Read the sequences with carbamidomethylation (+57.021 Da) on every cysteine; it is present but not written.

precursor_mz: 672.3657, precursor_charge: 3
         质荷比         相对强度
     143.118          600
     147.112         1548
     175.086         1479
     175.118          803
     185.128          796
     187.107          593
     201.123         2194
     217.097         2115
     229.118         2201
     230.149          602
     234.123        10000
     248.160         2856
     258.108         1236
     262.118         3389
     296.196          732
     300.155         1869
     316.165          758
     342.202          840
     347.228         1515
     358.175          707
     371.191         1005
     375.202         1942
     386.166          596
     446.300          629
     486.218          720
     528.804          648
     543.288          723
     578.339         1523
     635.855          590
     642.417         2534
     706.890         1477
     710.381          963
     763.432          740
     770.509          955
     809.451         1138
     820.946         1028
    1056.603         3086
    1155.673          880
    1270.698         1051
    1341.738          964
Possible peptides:
#1 NFLDLAADVGNDKPVVVTK [99%]
Modified residues: none
Elemental formula: C90H147N23O29
Calculated mass: 2014.0735 Da
Explained intensity: 84%
Backbone bonds with an ion: 14 of 18
Order taken from the database: N1-F2, G10-D12, P14-V15
Interpreted peaks: y1 = 147.11, int(LA) = 185.13, int(VT) = 201.12, int(LD) = 229.12, y2-H2O = 230.15, a2 = 234.12, y2 = 248.16, int(AAD) = 258.11, b2 = 262.12, int(PVV) = 296.20, int(DLA) = 300.16, int(LDL) = 342.20, y3 = 347.23, b3-NH3 = 358.18, int(DLAA) = 371.19, b3 = 375.20, int(DVGN) = 386.17, y4 = 446.30, y10^2+ = 528.80, y11^2+ = 578.34, y12^2+ = 635.86, y6 = 642.42, y14^2+ = 706.89, y15^2+ = 763.43, y7 = 770.51, y16^2+ = 820.95, y10 = 1056.60, y11 = 1155.67, y12 = 1270.70, y13 = 1341.74

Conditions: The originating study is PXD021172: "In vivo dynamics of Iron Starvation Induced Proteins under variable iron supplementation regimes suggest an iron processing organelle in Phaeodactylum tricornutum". The sample was sourced from Phaeodactylum tricornutum. Cells grown in Mf medium, then 3 days iron-deficient ± 1 µM Ga(III)-DFCH; sonication with digitonin, acetone precipitation, trypsin digestion, ZipTip desalting; nanoLC C18 50 cm, 2 h gradient, Q Exactive Plus, HCD Top20 DDA. Conditions of this sample: material: cells. The enzyme used for digestion was trypsin. The mass spectrometer was Q Exactive Plus.